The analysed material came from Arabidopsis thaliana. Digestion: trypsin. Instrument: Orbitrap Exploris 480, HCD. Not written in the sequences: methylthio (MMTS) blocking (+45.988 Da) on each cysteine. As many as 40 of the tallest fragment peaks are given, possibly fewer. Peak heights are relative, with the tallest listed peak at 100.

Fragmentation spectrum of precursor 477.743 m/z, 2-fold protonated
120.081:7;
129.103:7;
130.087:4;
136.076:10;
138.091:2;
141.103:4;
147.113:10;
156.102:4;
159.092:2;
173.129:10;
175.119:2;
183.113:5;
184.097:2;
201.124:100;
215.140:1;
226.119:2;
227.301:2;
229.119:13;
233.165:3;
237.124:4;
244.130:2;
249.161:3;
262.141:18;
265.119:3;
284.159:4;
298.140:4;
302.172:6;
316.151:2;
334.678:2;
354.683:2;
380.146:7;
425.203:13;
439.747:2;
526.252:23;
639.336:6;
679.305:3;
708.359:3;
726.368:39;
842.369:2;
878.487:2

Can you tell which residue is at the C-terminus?
That is lysine (K).

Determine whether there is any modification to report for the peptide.
Modifications to report: none.

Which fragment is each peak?
129.103  y1-H2O
130.087  y1-NH3
136.076  imm Y
147.113  y1
201.124  a2
215.140  int(IT)
229.119  b2
237.124  int(TY-CO)
244.130  y2-H2O
262.141  y2
265.119  int(TY)
284.159  int(SIT-H2O)
298.140  b3-H2O
302.172  int(SIT)
316.151  b3
354.683  y6-H2O^2+
380.146  int(TYD)
425.203  y3
526.252  y4
639.336  y5
708.359  y6-H2O
726.368  y6

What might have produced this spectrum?
DLSITYDK
Match probability: 0.99
Not ruled out: none close

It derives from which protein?
Autophagy-related protein 3 (ATG3, Q0WWQ1), residues 196 to 203 (not unique: other genes encoding it, 1).

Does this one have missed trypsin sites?
Missed cleavages: none.